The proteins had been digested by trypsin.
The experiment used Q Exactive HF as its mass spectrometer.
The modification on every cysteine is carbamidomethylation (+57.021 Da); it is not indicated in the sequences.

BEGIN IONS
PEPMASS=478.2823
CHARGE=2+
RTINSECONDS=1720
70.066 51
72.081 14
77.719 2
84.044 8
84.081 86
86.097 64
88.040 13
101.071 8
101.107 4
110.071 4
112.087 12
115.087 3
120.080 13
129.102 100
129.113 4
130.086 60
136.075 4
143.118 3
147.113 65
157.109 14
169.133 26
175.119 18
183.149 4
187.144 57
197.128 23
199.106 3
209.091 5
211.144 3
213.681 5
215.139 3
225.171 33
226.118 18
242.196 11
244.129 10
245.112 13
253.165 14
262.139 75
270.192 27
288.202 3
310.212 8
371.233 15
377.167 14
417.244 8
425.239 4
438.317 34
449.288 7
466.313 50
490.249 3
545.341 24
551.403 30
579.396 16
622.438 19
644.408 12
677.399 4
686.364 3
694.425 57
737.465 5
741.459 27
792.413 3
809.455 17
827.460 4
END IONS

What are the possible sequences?
RLPVIDDK
Conf.: high, 99%

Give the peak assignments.
imm(P) at 70.066; imm(V) at 72.081; imm(K-NH3) at 84.081; imm(L/I) at 86.097; imm(D) at 88.040; imm(K) at 101.107; imm(R-NH3) at 112.087; y1-H2O at 129.102; a1 at 129.113; y1-NH3 at 130.086; y1 at 147.113; int PV-CO at 169.133; int LP-CO at 183.149; int PV at 197.128; int LP at 211.144; a2 at 242.196; y2-H2O at 244.129; y2-NH3 at 245.112; b2-NH3 at 253.165; y2 at 262.139; b2 at 270.192; int LPV at 310.212; y3 at 377.167; int PVID at 425.239; a4 at 438.317; b4-NH3 at 449.288; b4 at 466.313; y4 at 490.249; a5 at 551.403; b5 at 579.396; b6-NH3 at 677.399; y6 at 686.364; b6 at 694.425; b7 at 809.455